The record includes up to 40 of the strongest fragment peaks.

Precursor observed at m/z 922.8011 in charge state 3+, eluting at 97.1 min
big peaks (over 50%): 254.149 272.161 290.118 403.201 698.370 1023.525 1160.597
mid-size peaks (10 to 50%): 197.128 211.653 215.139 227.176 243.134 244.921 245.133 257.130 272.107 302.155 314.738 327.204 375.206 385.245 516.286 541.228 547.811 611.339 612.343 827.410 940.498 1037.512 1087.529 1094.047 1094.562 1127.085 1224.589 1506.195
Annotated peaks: 385.245 = y3, 611.339 = y5, 698.370 = y6, 827.410 = y7, 940.498 = y8, 1087.529 = y9, 1224.589 = y10, 215.139 = b2, 272.161 = b3, 403.201 = b4, 516.286 = b5, 1160.597 = y10-CH4SO, 197.128 = b2-H2O, 254.149 = b3-H2O, 375.206 = a4, 227.176 = int. LL, 243.134 = int. LE, 245.133 = int. ML, 272.107 = int. TGM-H2O, 290.118 = int. TGM, 302.155 = int. GML
What it could be:
#1 ITGMLLEIDNSELLHM(ox)LESPESLR(+10) 90%
Theoretical neutral mass: 2765.3855 Da
Mass error: -1.5 ppm
Share of listed intensity explained: 70%
Observed mass: 2765.381 Da
Residues whose order the peaks leave open: I1-T2, L6-L14, P20-E21, S22-R24

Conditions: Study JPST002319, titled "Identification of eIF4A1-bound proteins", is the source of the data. Sample organism: Homo sapiens. The sample: strain: HEK293; material: cells; extract: streptavidin pulldown; silac mix: light naive cells vs heavy SBP-tagged eIF4A1-expressing cells. Enzyme: trypsin. The mass spectrometer used for acquisition was Q Exactive.